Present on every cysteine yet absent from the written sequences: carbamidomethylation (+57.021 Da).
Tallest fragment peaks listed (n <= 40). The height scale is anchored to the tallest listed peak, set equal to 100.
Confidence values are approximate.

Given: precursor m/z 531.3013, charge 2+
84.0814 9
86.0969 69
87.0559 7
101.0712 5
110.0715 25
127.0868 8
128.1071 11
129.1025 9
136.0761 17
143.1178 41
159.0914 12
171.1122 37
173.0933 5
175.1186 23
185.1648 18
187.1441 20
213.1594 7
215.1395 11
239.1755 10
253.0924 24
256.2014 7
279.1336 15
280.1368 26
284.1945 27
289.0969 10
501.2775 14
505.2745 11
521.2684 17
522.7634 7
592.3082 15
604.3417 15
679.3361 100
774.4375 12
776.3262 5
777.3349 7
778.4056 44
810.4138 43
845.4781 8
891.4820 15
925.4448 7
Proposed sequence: VALVSATGSTR
Probability correct: 99%
Competing matches: n/a
Modifications: none | Chemical formula: C44H80N14O16 | Monoisotopic mass: 1060.5877 Da | Precursor mass error: +0.4 ppm | Intensity explained: 55% | Cleavages seen: 6 of 10
Interpreted peaks: 175.12 [y1] | 521.27 [y5] | 592.31 [y6] | 679.34 [y7] | 778.41 [y8] | 891.48 [y9] | 171.11 [b2] | 284.19 [b3] | 143.12 [a2] | 256.20 [a3] | 173.09 [internal-AT] | 185.16 [internal-LV-CO] | 213.16 [internal-LV] | 86.10 [imm L/I]

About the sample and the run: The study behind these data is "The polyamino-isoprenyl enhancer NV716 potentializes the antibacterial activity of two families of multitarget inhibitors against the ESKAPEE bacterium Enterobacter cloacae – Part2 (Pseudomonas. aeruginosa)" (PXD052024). Material from Pseudomonas aeruginosa BWHPSA046 was analysed. The enzyme used for digestion was trypsin. Acquisition was done on Q Exactive Plus. The peak lists were processed by MaxQuant, which moves fragments of known charge to their 1+ m/z.